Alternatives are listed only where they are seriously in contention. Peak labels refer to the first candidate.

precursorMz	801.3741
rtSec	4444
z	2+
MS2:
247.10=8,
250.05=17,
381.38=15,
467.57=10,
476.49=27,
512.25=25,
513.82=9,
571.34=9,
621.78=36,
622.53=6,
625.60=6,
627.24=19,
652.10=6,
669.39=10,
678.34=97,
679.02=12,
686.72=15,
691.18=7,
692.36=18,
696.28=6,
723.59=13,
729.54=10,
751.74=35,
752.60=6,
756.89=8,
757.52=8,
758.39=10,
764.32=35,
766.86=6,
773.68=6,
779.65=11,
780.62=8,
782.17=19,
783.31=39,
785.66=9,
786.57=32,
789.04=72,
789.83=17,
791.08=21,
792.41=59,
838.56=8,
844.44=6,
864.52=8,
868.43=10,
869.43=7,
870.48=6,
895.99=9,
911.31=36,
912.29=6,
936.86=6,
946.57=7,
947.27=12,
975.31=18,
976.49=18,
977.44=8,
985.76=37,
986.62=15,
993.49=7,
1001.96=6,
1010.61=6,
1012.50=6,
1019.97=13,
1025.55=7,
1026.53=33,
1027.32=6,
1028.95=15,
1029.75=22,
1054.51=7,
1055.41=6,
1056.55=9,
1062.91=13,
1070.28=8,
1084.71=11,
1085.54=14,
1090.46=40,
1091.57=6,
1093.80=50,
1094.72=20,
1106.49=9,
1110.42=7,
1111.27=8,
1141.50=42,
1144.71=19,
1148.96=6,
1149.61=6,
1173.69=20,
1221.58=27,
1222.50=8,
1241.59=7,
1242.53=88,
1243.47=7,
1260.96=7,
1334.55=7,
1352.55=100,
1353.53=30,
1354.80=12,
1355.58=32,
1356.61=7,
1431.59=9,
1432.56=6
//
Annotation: {"250.05": "y2 +PK[+6.0201]", "512.25": "y4 +MM", "627.24": "y5 +D", "764.32": "y6 +H", "911.31": "y7 +F", "1026.53": "y8 +D", "513.82": "y8 2+", "1141.50": "y9 +D", "571.34": "y9 2+", "1242.53": "y10 +T", "621.78": "y10 2+", "1355.58": "y11 +I", "678.34": "y11 2+", "751.74": "y12 2+ +F", "247.10": "b2 +VF", "691.18": "b6", "975.31": "b8 +FH", "1090.46": "b9 +D", "1221.58": "b10 +M", "1352.55": "b11 +M", "669.39": "y11-H2O 2+", "1334.55": "b11-H2O", "1431.59": "b12-H2O", "792.41": "precursor-H2O 2+", "912.29": "y7 isotope", "1091.57": "b9 isotope", "1222.50": "b10 isotope", "1243.47": "y10 isotope", "1353.53": "b11 isotope", "1356.61": "y11 isotope", "1432.56": "b12-H2O isotope"}
Top hit: VFITDDFHDMMPK[+6.0201] - very high, 99%
PTMs: a heavy SILAC label on K13
Molecular formula: C66[13C]6H106N16O21S2
Calculated mass: 1600.7361 Da
Intensity explained: 49%
Bond coverage: 11 of 12
Protein match: Endoplasmin (Hsp90b1, P08113)
Protein's organism: Mus musculus

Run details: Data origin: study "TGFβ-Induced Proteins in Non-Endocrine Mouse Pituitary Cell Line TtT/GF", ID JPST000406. The biological material was derived from Mus musculus. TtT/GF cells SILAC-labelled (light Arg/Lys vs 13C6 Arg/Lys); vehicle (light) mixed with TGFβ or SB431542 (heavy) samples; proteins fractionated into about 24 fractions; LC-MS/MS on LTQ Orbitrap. Conditions of this sample: strain: TtT/GF; material: cultured cells; silac mix: vehicle (light) and TGFβ (heavy); fraction: fraction 4. Digest: trypsin. Which instrument? LTQ Orbitrap. Fragment masses are of low resolution, good to about 0.5 m/z.